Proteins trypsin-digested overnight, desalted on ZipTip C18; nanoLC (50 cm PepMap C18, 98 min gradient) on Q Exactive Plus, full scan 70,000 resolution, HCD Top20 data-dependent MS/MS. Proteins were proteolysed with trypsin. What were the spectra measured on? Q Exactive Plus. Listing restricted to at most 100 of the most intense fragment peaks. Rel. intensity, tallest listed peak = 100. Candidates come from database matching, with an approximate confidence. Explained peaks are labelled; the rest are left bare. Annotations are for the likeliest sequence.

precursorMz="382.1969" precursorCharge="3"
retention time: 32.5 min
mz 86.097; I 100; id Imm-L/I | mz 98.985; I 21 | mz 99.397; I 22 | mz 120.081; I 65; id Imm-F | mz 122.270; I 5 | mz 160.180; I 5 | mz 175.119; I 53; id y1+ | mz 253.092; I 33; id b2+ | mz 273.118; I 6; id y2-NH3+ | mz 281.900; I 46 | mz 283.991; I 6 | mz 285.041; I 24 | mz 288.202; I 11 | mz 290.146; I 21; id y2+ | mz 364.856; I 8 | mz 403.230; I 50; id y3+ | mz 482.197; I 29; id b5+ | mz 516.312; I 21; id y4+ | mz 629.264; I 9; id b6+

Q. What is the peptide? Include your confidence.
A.
* DHTGAFLIDR (99%)